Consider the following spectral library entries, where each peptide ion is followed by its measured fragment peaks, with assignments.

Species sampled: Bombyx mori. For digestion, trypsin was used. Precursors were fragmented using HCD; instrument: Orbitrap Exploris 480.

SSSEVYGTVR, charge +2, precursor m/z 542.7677
{120.081, 665} {129.066, 1200} {129.103, 1570}
{130.087, 335} {136.076, 1909}(Y immonium) {147.077, 2781}(a2)
{147.113, 773} {157.061, 992}(b2-H2O) {171.077, 349}
{171.113, 313} {175.072, 2053}(b2) {175.119, 1998}(y1)
{189.088, 1072}(int SE-CO) {199.072, 1066}(int SE-H2O) {201.124, 612}(int TV)
{217.082, 2615}(int SE) {226.083, 999} {229.119, 384}(int EV)
{244.093, 1753}(b3-H2O) {244.166, 1927} {272.174, 373}
{274.188, 379}(y2) {286.105, 500}(int SSE-H2O) {298.137, 651}
{304.115, 320}(int SSE) {316.151, 712}(int SEV) {345.140, 372}
{355.125, 670} {373.136, 1130}(b4-H2O) {391.147, 1000}(b4)
{432.258, 3730}(y4) {476.265, 477} {578.297, 489}(y5-NH3)
{595.321, 10000}(y5) {694.390, 5415}(y6) {805.426, 483}(y7-H2O)
{823.433, 2341}(y7) {892.451, 330}(y8-H2O) {910.465, 3872}(y8)
{997.494, 318}(y9)
Conf.: 0.99

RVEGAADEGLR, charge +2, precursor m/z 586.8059
{129.103, 604} {130.087, 191} {136.076, 323}
{147.113, 281} {157.109, 221}(y1-H2O) {158.093, 439}(y1-NH3)
{171.114, 295} {175.120, 1852}(y1) {200.140, 218}
{211.156, 202} {216.099, 274} {223.107, 219}
{228.135, 279} {258.144, 208} {288.203, 230}(y2)
{299.137, 185} {341.186, 257} {345.225, 522}(y3)
{385.221, 273}(b3) {474.268, 1449}(y4) {521.235, 223}
{538.262, 255} {539.246, 279} {556.270, 256}
{557.261, 232} {574.284, 208} {577.801, 204}(precursor-H2O 2+)
{578.293, 1640}(precursor-NH3 2+) {582.264, 230} {600.275, 10000}
{682.319, 266}(b7-NH3) {699.344, 1440}(b7) {714.321, 482}
{788.392, 343}(y8) {828.385, 369}(b8) {885.408, 571}(b9)
{917.435, 306}(y9) {970.502, 313}(a10) {998.494, 250}(b10)
{1016.507, 362}(y10)
Conf.: 0.99